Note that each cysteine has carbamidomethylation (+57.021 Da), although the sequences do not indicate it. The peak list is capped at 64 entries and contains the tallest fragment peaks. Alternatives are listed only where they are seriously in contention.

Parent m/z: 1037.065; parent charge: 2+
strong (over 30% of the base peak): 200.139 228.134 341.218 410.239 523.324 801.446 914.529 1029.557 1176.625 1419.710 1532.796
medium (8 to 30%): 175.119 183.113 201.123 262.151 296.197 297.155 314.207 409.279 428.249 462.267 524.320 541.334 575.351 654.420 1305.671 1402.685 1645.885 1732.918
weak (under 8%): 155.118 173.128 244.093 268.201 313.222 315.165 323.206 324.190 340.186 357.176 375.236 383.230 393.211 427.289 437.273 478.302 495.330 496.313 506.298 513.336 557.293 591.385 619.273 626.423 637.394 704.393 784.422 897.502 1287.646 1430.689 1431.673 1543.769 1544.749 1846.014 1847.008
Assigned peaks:
  228.134 b2
  801.446 y7
  200.139 a2
  1419.710 y12
  410.239 b4-18
  914.529 y8
  1176.625 y10
  341.218 b3
  523.324 b5-18
  1532.796 y13
  1029.557 y9
  428.249 b4
  296.197 ILS-18 internal
  462.267 y4
  1305.671 y11
  575.351 y5
  1732.918 y15
  541.334 b5
  262.151 y2
  1645.885 y14
  201.123 LS internal
  1402.685 y12-17
  314.207 ILS internal
  175.119 y1
  654.420 b6
  183.113 LS-18 internal
  897.502 b8
  375.236 y3
  784.422 y7-17
  244.093 NE internal
  324.190 b3-17
  1287.646 y11-18
  313.222 a3
  513.336 a5
  704.393 y6
  323.206 b3-18
  427.289 ILSL internal
  637.394 b6-17
  357.176 INE internal
  626.423 a6
  173.128 LS-28 internal
  340.186 LPE internal
Best hit: NILSLINEFDLPELSISR
Confidence in the match: high
Also possible: none found
Modified residues: none | Formula: C93H153N23O30 | Backbone bonds with an ion: 16 of 17 | Protein match: Sodium-dependent neutral amino acid transporter B(0)AT3 (Slc6a18, O88576) | Protein positions: 325-342 | Taxon: Mus musculus

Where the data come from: Sample species: Mus musculus. Sample conditions: genotype: wild type; material: kidney; extract: integral membrane fraction (carbonate-extracted); time: adult. The protease used was trypsin.